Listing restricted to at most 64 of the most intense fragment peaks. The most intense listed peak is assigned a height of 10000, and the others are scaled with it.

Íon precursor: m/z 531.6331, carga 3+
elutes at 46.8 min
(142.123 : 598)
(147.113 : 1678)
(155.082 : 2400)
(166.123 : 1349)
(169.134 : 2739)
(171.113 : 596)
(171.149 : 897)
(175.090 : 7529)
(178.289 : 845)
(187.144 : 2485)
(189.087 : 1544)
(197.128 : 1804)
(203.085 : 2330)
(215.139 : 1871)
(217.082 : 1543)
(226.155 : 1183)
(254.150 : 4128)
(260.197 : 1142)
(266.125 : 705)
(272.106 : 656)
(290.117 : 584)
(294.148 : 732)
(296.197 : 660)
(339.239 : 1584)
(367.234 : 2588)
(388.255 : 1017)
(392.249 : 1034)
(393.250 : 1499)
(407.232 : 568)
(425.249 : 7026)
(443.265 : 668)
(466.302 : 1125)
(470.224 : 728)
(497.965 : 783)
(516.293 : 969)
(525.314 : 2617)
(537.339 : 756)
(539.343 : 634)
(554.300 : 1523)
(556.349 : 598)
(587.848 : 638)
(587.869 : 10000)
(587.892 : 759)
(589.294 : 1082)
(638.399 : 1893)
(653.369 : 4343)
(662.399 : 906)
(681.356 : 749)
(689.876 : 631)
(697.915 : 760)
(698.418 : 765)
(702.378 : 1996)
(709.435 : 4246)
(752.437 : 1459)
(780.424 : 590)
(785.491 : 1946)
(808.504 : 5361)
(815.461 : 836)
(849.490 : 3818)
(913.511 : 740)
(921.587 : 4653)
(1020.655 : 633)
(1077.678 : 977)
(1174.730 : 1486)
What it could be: {"AMSEPGVIVALHQLK": "secure, 99%"}
Modifications: none; Elemental formula: C71H121N19O20S; Matched intensity: 54%; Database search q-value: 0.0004; Taxon: Escherichia coli; Observed mass: 1591.877 Da; Residues the ladder does not order: A1-M2
Fragment annotation: 147.113: y1; 155.082: internal-PG; 171.113: internal-VA; 175.090: a2; 189.087: internal-SE-CO; 203.085: b2; 217.082: internal-SE; 254.150: internal-PGV; 260.197: y2; 266.125: internal-HQ; 272.106: b3-H2O; 290.117: b3; 367.234: internal-PGVI; 388.255: y3; 466.302: internal-PGVIV; 525.314: y4; 537.339: internal-PGVIVA; 539.343: y10++; 587.869: y11++; 638.399: y5; 709.435: y6; 808.504: y7; 921.587: y8; 1020.655: y9; 1077.678: y10; 1174.730: y11

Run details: The sample material stems from Escherichia coli. Recorded for this sample: run type: fraction series; strain: K12; material: affinity pull-down eluate from cell lysate; genotype: SPA-tagged yacL; treatment: anti-FLAG pull-down, bait YacL; extract: sulfo-SDA crosslinked tryptic peptides, peptide size exclusion fraction; fraction: SEC fraction 09. Enzyme: trypsin. Tandem mass spectra were obtained on Orbitrap Fusion Lumos.